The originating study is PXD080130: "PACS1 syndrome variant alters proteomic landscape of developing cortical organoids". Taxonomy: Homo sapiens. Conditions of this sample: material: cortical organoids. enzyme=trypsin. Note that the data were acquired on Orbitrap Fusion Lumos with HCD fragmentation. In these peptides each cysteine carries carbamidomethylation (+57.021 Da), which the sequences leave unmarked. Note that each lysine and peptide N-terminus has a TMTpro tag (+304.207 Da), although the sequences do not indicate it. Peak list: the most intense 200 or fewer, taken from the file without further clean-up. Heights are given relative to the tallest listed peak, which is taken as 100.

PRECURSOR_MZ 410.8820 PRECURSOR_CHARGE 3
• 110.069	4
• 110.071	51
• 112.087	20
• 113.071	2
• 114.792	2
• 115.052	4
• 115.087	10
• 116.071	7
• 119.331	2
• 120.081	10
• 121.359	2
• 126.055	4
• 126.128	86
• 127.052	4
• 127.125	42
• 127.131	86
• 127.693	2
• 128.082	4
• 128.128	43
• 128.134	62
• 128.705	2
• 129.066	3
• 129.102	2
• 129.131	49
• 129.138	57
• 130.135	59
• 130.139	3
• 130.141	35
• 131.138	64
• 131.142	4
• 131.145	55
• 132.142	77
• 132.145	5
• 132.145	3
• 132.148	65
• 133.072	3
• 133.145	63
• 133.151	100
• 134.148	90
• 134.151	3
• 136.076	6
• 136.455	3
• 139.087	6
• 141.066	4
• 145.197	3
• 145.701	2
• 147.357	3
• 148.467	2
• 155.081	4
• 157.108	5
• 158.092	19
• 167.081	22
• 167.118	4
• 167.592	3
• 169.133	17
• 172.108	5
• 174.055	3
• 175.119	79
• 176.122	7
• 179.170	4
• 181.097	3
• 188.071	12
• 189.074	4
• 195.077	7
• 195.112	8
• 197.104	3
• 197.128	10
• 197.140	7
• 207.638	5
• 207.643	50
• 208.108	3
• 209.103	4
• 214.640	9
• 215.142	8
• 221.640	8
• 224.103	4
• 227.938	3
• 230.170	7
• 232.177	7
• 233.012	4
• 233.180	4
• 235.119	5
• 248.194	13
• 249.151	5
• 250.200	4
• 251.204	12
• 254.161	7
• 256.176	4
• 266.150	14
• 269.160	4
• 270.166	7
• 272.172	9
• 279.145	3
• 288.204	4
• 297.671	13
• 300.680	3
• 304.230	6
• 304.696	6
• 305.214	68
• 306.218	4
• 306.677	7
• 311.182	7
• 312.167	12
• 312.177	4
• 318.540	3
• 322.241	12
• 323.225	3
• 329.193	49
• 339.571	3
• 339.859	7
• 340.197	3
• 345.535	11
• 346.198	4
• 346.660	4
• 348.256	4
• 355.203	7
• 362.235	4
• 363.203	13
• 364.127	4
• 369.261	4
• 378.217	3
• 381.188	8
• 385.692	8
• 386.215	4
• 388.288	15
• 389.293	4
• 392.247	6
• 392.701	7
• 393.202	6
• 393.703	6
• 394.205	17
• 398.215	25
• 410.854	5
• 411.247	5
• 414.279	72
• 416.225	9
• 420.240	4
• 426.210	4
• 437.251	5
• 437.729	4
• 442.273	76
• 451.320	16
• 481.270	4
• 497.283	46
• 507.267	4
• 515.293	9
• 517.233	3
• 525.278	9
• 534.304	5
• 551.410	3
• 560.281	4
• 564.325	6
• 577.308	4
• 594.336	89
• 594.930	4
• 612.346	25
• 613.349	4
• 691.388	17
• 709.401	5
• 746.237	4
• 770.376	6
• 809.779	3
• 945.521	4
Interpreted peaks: 175.119 y1, 329.193 y3, 346.660 y6^2+, 442.273 b1, 221.640 b1^2+, 270.166 b2^2+, 157.108 y1-H2O, 158.092 y1-NH3, 311.182 y3-H2O, 312.167 y3-NH3, 398.215 y4-H3PO4, 497.283 y5-H3PO4, 594.336 y6-H3PO4, 297.671 y6-H3PO4^2+, 691.388 y7-H3PO4, 346.198 y7-H3PO4^2+, 414.279 a1, 155.081 int. PG, 167.118 int. PP-CO, 169.133 int. PV-CO, 195.112 int. PP, 197.128 int. PV, 364.127 int. PVS(ph), 110.071 imm(H), 112.087 imm(R-NH3), 305.214 cleaved tag, 126.128 reporter, 127.125 reporter, 127.131 reporter, 128.128 reporter, 128.134 reporter, 129.131 reporter, 129.138 reporter, 130.135 reporter, 130.139 reporter, 130.141 reporter, 131.138 reporter, 131.142 reporter, 131.145 reporter, 132.142 reporter, 132.145 reporter, 132.145 reporter, 132.148 reporter, 133.145 reporter, 133.151 reporter, 134.148 reporter, 134.151 reporter, 176.122 y1 iso1, 306.218 cleaved tag iso1
Peptide matches:
1) HPPVS(ph)PGR, 99%
Modified residues: phosphorylation on S5; Elemental formula: C45[13C]7H85N14[15N]2O16P; Monoisotopic mass: 1229.6243 Da; Precursor error: -0.1 ppm; Share of listed intensity explained: 72%; Backbone bonds with an ion: 4 of 7; Protein's organism: Homo sapiens; Precursor neutral mass: 1229.624 Da; Residues whose order the peaks leave open: P3-S5, P6-G7